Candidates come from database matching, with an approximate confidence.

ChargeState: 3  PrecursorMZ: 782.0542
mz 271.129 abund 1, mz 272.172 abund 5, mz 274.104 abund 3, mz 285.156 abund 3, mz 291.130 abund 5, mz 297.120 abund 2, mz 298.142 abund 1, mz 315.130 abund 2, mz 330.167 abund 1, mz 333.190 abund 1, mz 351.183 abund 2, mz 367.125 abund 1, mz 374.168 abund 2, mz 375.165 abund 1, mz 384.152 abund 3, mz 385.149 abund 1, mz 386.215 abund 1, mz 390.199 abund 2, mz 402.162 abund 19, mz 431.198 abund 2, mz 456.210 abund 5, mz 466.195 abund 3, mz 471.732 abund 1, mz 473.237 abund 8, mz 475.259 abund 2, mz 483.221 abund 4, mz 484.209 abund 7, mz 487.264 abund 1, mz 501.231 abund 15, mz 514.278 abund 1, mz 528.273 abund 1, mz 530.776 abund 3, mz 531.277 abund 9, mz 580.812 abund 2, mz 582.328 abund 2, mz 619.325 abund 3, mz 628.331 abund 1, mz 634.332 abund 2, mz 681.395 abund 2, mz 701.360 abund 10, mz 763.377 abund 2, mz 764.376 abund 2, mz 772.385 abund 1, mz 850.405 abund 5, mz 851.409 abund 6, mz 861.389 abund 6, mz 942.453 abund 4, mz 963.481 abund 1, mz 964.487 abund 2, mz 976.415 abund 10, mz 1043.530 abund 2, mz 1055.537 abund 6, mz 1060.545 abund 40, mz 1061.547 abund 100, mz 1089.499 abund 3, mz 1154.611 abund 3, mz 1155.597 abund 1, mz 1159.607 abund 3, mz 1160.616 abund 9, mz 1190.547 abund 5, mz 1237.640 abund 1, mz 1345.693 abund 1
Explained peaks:
ion	m/z
b3	274.10
y3	333.19
y7++	351.18
y4-H2O	386.22
y8++	431.20
b5-H2O	456.21
b10++	471.73
y5	475.26
b11++	528.27
b13-H2O++	619.33
b13++	628.33
y7	701.36
y8	861.39
b10	942.45
y9	976.42
b11	1055.54
y10	1089.50
b12	1154.61
y11	1190.55
b13-H2O	1237.64
Matches:
  TGDTVKPGDALVTLDC(+57.02)PEAAASR [90%]
Modifications: carbamidomethylation on C16 | Formula: C97H162N28O37S | Calculated mass: 2343.1376 Da | Mass error: +1.3 ppm | Matched intensity: 19% | Cleavages seen: 10 of 22 | Organism: Myxococcus xanthus
Probably mixed in: SEGQVPISEFTNPR [z=2] - y2 272.17, b4 402.16, y4 487.26, b5 501.23, y5 634.33, y6 763.38, y7 850.41, y9 1060.55, y10 1159.61

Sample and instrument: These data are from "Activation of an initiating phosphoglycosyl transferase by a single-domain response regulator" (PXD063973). Organism of origin: Myxococcus xanthus DK 1622. Experimental condition: strain: DK1622 background; material: cells. For digestion, trypsin was used. MS instrument: Orbitrap Exploris 480 | fragmentation: HCD.